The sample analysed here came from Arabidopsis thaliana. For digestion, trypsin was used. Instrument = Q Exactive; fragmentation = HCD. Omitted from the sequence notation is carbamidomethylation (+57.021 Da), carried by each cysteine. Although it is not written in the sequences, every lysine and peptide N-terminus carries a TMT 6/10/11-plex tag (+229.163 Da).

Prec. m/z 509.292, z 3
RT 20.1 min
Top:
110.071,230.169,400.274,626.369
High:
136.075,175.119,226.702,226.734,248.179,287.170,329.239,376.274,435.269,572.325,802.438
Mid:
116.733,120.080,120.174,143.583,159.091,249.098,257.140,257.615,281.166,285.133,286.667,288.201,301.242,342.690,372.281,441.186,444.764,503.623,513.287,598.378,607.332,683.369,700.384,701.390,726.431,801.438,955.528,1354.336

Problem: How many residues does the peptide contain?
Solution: The peptide has 11 residues.

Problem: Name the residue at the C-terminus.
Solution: R = arginine.

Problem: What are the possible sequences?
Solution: VAPEVTQHFIR, probability 99%

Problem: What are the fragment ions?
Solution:
- Imm-H, 110.07
- Imm-F, 120.08
- y(1), 175.12
- cleaved tag, 230.17
- int HF-CO, 257.14
- int HF, 285.13
- y(4)++, 286.67
- y(2), 288.20
- a(1), 301.24
- b(1), 329.24
- a(2), 372.28
- b(2), 400.27
- y(3), 435.27
- precursor-NH3+++, 503.62
- y(4), 572.33
- a(4), 598.38
- b(4), 626.37
- y(5)-NH3, 683.37
- y(5), 700.38
- y(6), 801.44

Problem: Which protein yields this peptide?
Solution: Exportin-T (PSD, Q7PC79), residues 430 to 440; number of other genes with the same peptide: 3.